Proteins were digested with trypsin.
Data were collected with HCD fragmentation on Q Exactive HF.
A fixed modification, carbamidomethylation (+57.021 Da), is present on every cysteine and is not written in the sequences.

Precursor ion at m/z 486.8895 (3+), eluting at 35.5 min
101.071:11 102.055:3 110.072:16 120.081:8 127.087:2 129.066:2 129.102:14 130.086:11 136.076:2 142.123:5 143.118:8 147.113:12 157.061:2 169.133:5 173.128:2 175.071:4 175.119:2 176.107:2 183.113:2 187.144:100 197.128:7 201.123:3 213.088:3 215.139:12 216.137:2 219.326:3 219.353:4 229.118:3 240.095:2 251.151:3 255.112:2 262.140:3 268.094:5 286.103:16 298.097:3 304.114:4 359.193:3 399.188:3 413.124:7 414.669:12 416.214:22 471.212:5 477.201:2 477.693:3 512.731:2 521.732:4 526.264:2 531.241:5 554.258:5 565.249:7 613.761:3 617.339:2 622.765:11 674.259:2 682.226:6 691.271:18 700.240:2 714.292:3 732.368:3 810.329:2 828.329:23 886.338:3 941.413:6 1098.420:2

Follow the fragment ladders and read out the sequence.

Precursor m/z = 486.8895, charge = 3+, neutral mass = 1457.647 Da.

Starting from water plus a proton (19.018), the y series reads from the C-terminus:
y1 147.113: +128.095 = K
y2 262.140: +115.027 = D
y3 359.193: +97.053 = P
y4 416.214: +57.021 = G
y5 531.241: +115.027 = D
y6 691.271: +160.030 = C(+57.02)
y7 828.329: +137.058 = H
y8 941.413: +113.084 = L/I
What remains between the final y ion and the whole peptide (MH+)? 517.24 = residues left unassigned

Partial sequence: <gap 517.24>LHCDGPDK. Mass does not tell L from I, so L stands for either.

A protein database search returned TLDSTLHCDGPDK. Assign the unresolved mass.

517.24 Da is TLDST, whose residues add up to 517.238.
Whole peptide: calculated 1457.646 Da, measured 1457.647.

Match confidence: confident
Identified fragments:
110.072 → H immonium
129.102 → y1-H2O
130.086 → y1-NH3
147.113 → y1
187.144 → a2
197.128 → b2-H2O
201.123 → int LD-CO
213.088 → int PD
215.139 → b2
229.118 → int LD
251.151 → int LH
262.140 → y2
286.103 → int DST-H2O
298.097 → int HC
304.114 → int DST
359.193 → y3
399.188 → b4-H2O
413.124 → int HCD
414.669 → y7(2+)
416.214 → y4
471.212 → y8(2+)
512.731 → y9-H2O(2+)
521.732 → y9(2+)
531.241 → y5
565.249 → y10(2+)
613.761 → y11-H2O(2+)
622.765 → y11(2+)
691.271 → y6
828.329 → y7
941.413 → y8